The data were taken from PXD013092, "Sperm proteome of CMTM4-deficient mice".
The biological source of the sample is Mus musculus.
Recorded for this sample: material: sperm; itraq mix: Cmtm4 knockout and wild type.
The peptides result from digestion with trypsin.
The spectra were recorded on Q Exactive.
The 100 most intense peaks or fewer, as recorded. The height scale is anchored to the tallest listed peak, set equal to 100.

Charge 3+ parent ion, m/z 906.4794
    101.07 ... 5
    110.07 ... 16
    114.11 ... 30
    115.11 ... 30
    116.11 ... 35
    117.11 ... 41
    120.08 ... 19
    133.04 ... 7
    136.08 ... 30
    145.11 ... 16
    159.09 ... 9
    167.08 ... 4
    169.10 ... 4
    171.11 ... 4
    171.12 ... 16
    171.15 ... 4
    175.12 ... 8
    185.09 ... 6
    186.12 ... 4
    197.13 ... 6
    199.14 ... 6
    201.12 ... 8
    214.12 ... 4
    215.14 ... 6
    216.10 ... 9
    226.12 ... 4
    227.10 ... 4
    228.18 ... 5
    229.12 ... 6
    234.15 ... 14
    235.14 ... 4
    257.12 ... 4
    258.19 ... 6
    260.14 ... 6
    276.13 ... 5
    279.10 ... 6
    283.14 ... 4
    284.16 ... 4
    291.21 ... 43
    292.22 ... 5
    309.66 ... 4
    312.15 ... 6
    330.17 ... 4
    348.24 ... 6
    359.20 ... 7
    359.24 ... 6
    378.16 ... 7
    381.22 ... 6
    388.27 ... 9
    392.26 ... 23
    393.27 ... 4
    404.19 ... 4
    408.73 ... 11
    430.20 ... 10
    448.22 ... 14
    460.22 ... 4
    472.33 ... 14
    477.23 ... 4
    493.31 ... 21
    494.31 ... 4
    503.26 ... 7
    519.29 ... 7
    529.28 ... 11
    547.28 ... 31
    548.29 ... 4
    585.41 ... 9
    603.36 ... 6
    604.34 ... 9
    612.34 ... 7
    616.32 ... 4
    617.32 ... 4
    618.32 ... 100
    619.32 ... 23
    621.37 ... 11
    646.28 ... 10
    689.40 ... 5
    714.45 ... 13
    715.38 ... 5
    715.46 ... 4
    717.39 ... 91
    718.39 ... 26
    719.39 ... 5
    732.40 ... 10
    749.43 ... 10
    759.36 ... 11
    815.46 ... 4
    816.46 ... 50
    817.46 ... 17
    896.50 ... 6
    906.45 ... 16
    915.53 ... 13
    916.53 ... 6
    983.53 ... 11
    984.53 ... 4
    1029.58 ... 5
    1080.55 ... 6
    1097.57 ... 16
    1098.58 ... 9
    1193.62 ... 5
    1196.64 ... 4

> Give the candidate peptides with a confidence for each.
[iTRAQ4plex]-DSTVAVVVYDITNVNSFQQTTK[iTRAQ4plex]
Match probability: 0.99

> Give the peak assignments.
291.21: y1 +K[iTRAQ4plex]; 392.26: y2 +T; 493.31: y3 +T; 621.37: y4 +Q; 749.43: y5 +Q; 896.50: y6 +F; 983.53: y7 +S; 1097.57: y8 +N; 1196.64: y9 +V; 260.14: b1 +[iTRAQ4plex]-D; 448.22: b3 +ST; 547.28: b4 +V; 618.32: b5 +A; 717.39: b6 +V; 816.46: b7 +V; 915.53: b8 +V; 1193.62: b10 +YD; 603.36: y4-H2O; 604.34: y4-NH3; 732.40: y5-NH3; 1080.55: y8-NH3; 430.20: b3-H2O; 529.28: b4-H2O; 519.29: a4; 689.40: a6; 171.11: int. VA; 171.15: int. VV-CO; 186.12: int. NV-CO; 197.13: int. IT-H2O; 199.14: int. VV; 201.12: int. TV; 214.12: int. NV; 215.14: int. IT; 216.10: int. TN; 229.12: int. DI; 257.12: int. QQ; 276.13: int. FQ; 279.10: int. YD; 312.15: int. DIT-H2O; 330.17: int. DIT; 378.16: int. VYD; 404.19: int. FQQ; 477.23: int. VVYD; 101.07: Q immonium; 120.08: F immonium; 136.08: Y immonium; 145.11: whole tag; 114.11: tag reporter; 115.11: tag reporter; 116.11: tag reporter; 117.11: tag reporter; 292.22: y1 iso1; 393.27: y2 iso1; 494.31: y3 iso1; 548.29: b4 iso1; 619.32: b5 iso1; 718.39: b6 iso1; 719.39: b6 iso2; 817.46: b7 iso1; 916.53: b8 iso1; 984.53: y7 iso1; 1098.58: y8 iso1